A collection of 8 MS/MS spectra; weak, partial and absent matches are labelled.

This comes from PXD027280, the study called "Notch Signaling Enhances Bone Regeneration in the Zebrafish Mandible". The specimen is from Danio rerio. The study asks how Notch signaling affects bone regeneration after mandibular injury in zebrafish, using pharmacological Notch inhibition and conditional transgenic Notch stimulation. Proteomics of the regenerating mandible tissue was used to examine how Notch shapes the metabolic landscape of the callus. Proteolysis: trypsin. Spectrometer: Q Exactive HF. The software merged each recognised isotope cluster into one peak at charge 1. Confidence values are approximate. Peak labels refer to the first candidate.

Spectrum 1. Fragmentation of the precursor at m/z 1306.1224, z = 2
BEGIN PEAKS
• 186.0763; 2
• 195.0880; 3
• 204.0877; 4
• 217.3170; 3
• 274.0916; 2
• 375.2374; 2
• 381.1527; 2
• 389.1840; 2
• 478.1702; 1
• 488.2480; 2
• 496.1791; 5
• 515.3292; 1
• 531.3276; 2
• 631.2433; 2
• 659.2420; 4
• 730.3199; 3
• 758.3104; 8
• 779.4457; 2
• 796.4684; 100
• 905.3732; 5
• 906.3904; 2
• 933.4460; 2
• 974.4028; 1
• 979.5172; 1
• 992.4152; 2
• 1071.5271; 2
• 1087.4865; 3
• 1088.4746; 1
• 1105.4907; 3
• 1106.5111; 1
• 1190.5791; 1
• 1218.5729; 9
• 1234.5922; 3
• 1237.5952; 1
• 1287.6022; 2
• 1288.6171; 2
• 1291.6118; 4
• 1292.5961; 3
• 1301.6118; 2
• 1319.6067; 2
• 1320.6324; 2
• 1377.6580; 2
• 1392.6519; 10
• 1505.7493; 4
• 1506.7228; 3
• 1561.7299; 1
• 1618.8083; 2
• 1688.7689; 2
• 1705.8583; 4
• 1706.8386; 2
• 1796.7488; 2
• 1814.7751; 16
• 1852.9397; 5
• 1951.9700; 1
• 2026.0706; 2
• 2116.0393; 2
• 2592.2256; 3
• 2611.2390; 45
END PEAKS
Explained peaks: {"195.09": "b2", "375.24": "y3", "381.15": "b4", "478.17": "b5-H2O", "496.18": "b5", "531.33": "y5", "631.24": "a6", "659.24": "b6", "730.32": "a7", "758.31": "b7", "779.45": "y8-NH3", "796.47": "y8", "905.37": "b8", "974.40": "b9-H2O", "992.42": "b9", "1071.53": "y10", "1087.49": "b10-H2O", "1105.49": "b10", "1190.58": "a11", "1218.57": "b11", "1234.59": "y11", "1291.61": "y12", "1301.61": "b12-H2O", "1319.61": "b12", "1392.65": "y13", "1505.75": "y14", "1618.81": "y15", "1705.86": "y16", "1796.75": "b16-H2O", "1814.78": "b16", "1852.94": "y17", "1951.97": "y18"}
Peptide matches:
1) HGGEDYVFSLLTGYC(cam)DPPAGVSLR at M+1, confident, 99%
Monoisotopic mass: 2609.2220 Da
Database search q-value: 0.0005
Protein's organism: Danio rerio
Observed mass: 2610.230 Da (M+1 peak)

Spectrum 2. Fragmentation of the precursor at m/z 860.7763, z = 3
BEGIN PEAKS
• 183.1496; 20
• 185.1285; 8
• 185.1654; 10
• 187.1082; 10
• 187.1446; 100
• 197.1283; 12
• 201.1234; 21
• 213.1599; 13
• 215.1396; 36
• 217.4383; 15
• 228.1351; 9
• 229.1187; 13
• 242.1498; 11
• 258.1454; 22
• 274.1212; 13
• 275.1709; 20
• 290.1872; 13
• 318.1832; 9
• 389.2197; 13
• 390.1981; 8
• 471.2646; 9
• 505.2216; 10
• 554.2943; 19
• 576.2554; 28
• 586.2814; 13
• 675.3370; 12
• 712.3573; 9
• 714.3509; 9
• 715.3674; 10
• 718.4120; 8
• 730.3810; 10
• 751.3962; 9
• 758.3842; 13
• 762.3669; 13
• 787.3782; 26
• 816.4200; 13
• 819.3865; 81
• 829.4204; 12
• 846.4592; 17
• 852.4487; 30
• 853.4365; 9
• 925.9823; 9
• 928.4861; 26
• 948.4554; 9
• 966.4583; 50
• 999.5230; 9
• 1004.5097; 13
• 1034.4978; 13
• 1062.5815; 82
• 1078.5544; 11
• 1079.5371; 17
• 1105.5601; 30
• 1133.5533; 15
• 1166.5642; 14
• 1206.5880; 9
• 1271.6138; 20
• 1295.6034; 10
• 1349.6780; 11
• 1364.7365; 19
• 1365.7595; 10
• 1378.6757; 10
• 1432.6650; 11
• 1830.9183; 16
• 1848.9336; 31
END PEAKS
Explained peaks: {"187.14": "a2", "197.13": "b2-H2O", "215.14": "b2", "258.15": "y2-H2O", "712.36": "b6-H2O", "730.38": "b6", "751.40": "y6", "852.45": "y7", "1062.58": "y9", "1378.68": "y13", "1830.92": "y17-H2O", "1848.93": "y17"}
Peptide matches:
1) LTLSWEPPYIDGGSPITNYVVEK at M+2, fairly confident, 90%
Monoisotopic mass: 2577.3003 Da
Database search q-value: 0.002
Protein's organism: Danio rerio
Observed mass: 2579.307 Da (M+2 peak)

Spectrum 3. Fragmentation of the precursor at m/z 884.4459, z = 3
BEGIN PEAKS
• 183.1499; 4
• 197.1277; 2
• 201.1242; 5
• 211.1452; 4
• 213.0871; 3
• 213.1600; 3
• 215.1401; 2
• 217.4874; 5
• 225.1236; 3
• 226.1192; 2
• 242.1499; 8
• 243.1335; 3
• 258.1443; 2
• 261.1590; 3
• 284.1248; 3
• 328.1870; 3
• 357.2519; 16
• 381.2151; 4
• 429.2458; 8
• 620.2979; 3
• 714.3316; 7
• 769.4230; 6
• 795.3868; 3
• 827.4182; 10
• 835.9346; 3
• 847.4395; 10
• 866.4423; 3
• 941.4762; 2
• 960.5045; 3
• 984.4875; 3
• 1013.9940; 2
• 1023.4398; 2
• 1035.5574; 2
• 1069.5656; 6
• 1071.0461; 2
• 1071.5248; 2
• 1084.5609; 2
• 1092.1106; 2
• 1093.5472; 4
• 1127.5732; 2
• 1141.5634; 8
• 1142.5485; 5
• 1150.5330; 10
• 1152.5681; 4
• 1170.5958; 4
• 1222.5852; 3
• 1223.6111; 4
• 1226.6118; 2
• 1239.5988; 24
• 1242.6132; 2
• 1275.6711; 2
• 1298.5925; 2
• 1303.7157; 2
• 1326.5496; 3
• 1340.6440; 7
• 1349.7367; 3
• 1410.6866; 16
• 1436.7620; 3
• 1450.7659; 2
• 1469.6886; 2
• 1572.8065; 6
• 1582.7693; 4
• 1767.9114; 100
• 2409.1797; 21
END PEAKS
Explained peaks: {"201.12": "y2-NH3", "225.12": "b2-NH3", "242.15": "b2", "284.12": "int. PGE", "620.30": "y12++", "1142.55": "y11", "1239.60": "y12", "1340.64": "y13", "1469.69": "y14", "1582.77": "y15", "2409.18": "y23"}
Peptide matches:
1) IQPGETLTDILETPASATQEAEHAK at M+1, fairly confident, 90%
Monoisotopic mass: 2649.3134 Da
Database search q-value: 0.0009
Protein's organism: Danio rerio
Observed mass: 2650.316 Da (M+1 peak)

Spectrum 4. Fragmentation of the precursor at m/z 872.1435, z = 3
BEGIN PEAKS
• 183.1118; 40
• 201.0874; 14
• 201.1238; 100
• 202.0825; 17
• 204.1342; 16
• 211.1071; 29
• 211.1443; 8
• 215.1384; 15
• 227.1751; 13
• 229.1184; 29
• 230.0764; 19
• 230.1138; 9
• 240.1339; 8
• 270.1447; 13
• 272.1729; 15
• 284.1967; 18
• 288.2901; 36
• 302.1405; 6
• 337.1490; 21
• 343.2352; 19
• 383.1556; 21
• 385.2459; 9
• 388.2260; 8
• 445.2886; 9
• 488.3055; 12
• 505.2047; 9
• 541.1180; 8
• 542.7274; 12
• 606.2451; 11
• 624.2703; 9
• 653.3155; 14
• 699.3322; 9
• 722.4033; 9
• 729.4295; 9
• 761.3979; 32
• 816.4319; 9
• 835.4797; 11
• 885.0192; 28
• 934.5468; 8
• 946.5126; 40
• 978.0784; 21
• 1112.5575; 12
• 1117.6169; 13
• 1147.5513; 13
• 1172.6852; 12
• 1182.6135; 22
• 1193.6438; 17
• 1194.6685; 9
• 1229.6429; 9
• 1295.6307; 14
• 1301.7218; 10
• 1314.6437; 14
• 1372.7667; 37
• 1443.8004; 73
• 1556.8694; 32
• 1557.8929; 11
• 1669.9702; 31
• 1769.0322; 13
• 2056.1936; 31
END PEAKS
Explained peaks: {"201.09": "int. AE", "201.12": "a2", "211.11": "b2-H2O", "227.18": "int. II", "229.12": "b2", "230.08": "int. GDG", "383.16": "b4-H2O", "488.31": "y4", "722.40": "y13++", "761.40": "y7", "835.48": "y15++", "885.02": "y16++", "934.55": "y17++", "946.51": "y8", "978.08": "y18++", "1172.69": "y10", "1193.64": "y23++", "1301.72": "y11", "1372.77": "y12", "1443.80": "y13", "1556.87": "y14", "1669.97": "y15", "1769.03": "y16", "2056.19": "y19"}
Peptide matches:
1) EVGDGTTSVVIIAAELLK(cam)SADELVK, fairly confident, 90%
Monoisotopic mass: 2613.4113 Da
Error: -1.0 ppm
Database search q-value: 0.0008
Protein's organism: Danio rerio
Observed mass: 2613.409 Da

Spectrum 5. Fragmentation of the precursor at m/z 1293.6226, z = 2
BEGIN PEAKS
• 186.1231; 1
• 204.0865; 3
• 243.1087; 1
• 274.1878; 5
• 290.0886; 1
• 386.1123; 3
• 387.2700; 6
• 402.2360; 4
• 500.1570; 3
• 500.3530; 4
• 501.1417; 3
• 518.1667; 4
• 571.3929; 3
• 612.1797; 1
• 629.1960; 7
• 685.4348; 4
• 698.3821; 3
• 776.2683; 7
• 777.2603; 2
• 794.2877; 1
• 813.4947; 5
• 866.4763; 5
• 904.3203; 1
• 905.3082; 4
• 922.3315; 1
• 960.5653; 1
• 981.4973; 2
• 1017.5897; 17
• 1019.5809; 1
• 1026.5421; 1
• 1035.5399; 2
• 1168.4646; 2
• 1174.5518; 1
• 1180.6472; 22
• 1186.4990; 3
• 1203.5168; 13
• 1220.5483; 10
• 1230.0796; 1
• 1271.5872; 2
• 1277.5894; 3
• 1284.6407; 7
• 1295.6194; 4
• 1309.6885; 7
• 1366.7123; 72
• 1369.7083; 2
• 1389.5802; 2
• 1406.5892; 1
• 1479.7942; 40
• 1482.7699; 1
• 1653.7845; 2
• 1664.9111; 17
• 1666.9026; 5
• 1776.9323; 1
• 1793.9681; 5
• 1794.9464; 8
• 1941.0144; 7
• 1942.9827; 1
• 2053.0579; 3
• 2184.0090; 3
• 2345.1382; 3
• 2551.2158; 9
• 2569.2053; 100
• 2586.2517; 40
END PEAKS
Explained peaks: {"243.11": "b2", "274.19": "y2", "386.11": "b3-NH3", "387.27": "y3", "500.16": "b4-H2O", "500.35": "y4", "501.14": "b4-NH3", "518.17": "b4", "571.39": "y5", "629.20": "b5-NH3", "685.43": "y6", "776.27": "b6-NH3", "813.49": "y7", "904.32": "b7-H2O", "905.31": "b7-NH3", "922.33": "b7", "960.57": "y8", "1017.59": "y9", "1180.65": "y10", "1203.52": "b9-NH3", "1309.69": "y11", "1366.71": "y12", "1389.58": "b11-NH3", "1406.59": "b11", "1479.79": "y13", "1664.91": "y14", "1776.93": "y15-NH3", "1793.97": "y15", "1941.01": "y16", "2586.25": "precursor"}
Peptide matches:
1) QNC(cam)DQFEK(cam)LGEYGFQNALIVR, fairly confident, 90%
Monoisotopic mass: 2585.2333 Da
Error: -1.0 ppm
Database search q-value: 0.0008
Protein's organism: Bos taurus
Observed mass: 2585.231 Da

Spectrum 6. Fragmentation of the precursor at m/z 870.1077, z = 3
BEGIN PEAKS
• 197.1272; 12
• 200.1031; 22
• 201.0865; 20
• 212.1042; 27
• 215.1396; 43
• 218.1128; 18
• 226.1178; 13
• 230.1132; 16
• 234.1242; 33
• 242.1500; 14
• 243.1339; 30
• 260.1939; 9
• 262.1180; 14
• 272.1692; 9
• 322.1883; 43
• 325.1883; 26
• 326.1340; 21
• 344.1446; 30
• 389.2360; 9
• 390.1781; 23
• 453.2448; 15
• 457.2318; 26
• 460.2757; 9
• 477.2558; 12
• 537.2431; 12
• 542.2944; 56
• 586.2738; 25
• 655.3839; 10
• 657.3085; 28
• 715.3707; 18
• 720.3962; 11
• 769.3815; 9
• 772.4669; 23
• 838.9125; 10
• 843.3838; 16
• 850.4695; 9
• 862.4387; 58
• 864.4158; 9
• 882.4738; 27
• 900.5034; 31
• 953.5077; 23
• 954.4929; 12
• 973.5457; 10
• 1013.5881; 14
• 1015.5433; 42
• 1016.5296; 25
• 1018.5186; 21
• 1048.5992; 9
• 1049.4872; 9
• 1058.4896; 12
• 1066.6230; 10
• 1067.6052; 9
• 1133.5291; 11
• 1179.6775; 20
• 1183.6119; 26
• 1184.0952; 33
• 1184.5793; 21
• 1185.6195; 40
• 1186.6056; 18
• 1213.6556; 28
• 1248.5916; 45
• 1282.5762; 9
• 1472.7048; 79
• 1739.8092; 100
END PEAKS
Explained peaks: {"215.14": "a2", "243.13": "b2", "260.19": "y2", "389.24": "y3", "460.28": "y4", "655.38": "y12-NH3++", "772.47": "y7", "864.42": "precursor-NH3+++", "882.47": "y15++", "900.50": "y8", "1013.59": "y9", "1183.61": "y21++", "1213.66": "y11", "1282.58": "b11"}
Peptide matches:
1) LEGDSTELH(cam)DQIAELQAQIAELK, doubtful, 30%
2) LEGDSTELHDQIAE(cam)LQAQIAELK, doubtful, 5%
Observed mass: 2607.301 Da

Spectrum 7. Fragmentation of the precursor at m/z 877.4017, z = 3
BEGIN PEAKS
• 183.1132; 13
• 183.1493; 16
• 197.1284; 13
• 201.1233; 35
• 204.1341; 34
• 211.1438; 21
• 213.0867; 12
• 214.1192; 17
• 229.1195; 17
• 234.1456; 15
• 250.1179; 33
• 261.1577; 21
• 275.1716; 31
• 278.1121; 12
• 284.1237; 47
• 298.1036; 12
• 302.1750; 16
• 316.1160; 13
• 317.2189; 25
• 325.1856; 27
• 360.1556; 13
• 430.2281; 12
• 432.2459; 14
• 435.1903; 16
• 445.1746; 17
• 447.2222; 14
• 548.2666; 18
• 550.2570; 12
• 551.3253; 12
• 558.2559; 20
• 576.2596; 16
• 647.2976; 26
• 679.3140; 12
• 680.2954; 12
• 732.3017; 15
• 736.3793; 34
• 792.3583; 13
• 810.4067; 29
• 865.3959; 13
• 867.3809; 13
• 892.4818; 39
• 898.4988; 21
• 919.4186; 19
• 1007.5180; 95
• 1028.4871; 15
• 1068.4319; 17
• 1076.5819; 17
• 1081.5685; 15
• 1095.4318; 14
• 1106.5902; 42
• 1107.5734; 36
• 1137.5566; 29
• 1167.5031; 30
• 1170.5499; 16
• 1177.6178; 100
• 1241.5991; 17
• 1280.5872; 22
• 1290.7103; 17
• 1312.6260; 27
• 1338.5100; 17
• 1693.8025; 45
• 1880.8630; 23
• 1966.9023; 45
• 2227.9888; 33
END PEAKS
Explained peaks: {"204.13": "y2", "284.12": "b3-H2O", "317.22": "y3", "432.25": "y4", "1137.56": "y10", "1693.80": "y15", "1966.90": "y17", "2227.99": "y19"}
Peptide matches:
1) ATEVNM(ox)SWASFNHGDC(cam)FILDLGK at M+2, fairly confident, 85%
Monoisotopic mass: 2627.1785 Da
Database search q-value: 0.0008
Protein's organism: Danio rerio
Observed mass: 2629.183 Da (M+2 peak)

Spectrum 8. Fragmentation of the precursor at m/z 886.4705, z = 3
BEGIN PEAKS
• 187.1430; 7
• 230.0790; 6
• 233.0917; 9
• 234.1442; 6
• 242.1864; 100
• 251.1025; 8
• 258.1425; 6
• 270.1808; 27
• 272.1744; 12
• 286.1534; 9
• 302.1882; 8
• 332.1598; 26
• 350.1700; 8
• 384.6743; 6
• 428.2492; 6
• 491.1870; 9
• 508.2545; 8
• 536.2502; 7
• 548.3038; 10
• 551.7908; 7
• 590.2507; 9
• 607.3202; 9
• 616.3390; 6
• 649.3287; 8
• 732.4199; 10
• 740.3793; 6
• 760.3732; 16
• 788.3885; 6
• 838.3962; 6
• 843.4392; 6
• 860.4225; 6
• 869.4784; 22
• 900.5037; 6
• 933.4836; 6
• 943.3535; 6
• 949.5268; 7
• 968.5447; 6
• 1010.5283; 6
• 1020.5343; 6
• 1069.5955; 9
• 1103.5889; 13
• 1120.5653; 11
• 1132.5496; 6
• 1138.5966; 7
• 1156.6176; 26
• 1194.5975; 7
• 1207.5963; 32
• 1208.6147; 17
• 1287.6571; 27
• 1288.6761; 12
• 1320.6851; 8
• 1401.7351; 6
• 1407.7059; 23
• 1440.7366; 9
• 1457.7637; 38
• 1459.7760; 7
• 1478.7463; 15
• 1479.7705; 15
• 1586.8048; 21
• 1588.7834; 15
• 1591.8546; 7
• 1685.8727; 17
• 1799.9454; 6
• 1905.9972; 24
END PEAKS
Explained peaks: {"242.19": "a2", "258.14": "y2-NH3", "270.18": "b2", "332.16": "int. LMS", "491.19": "int. NDNF", "548.30": "y5", "732.42": "y7", "843.44": "y16++", "869.48": "y8", "949.53": "y18++", "968.54": "y9", "1069.60": "y10", "1138.60": "y11-H2O", "1156.62": "y11", "1194.60": "y22++", "1287.66": "y12", "1440.74": "y14-NH3", "1457.76": "y14", "1586.80": "y15", "1588.78": "b14", "1685.87": "y16"}
Peptide matches:
1) (cam)-VINDNFVIVEGLMSTVHAITATQK, leaning, 65%
Observed mass: 2656.390 Da